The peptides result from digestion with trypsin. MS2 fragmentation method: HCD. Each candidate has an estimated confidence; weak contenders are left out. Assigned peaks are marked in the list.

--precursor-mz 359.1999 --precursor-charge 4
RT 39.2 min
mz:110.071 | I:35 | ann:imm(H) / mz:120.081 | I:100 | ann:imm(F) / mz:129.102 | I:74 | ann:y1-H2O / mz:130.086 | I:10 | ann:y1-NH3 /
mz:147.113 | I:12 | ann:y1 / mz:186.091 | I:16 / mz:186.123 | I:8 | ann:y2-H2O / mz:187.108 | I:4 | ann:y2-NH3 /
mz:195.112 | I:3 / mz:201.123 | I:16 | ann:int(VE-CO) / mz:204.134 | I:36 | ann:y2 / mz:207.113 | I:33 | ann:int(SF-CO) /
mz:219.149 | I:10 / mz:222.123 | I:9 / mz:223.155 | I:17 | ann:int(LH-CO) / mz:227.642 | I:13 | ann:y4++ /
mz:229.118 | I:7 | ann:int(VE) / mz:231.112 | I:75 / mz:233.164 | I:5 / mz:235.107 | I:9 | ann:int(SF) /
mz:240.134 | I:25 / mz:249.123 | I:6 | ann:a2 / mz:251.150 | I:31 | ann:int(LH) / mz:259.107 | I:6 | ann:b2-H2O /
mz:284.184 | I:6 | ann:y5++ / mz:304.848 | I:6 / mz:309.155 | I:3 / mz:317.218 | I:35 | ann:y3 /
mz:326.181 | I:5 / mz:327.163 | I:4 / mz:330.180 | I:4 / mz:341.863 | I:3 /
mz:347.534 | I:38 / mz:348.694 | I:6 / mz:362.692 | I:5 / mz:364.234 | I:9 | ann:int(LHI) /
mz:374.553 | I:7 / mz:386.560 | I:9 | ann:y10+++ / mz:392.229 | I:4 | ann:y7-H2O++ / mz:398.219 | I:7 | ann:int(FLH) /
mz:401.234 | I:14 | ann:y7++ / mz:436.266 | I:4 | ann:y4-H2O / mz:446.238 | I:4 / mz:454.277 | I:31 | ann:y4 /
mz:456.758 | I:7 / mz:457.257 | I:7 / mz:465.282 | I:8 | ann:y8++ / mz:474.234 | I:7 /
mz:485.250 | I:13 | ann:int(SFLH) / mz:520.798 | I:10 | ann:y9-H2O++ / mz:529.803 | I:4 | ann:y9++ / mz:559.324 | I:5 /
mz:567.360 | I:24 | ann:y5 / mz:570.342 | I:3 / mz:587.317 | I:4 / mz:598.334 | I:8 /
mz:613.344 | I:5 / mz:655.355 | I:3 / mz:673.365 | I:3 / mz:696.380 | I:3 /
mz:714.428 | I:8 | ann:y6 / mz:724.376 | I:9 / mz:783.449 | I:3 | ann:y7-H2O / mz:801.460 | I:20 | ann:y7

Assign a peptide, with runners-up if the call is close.
EFVEKSFLHIGK
Certainty: 99%

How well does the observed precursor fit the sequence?
m/z calculated: 359.2001. Resulting error: -0.7 ppm.

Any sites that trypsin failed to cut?
No cut occurred after K5, so the count is 1.

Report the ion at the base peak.
The signal at m/z 120.081 corresponds to imm(F), namely the immonium ion of phenylalanine.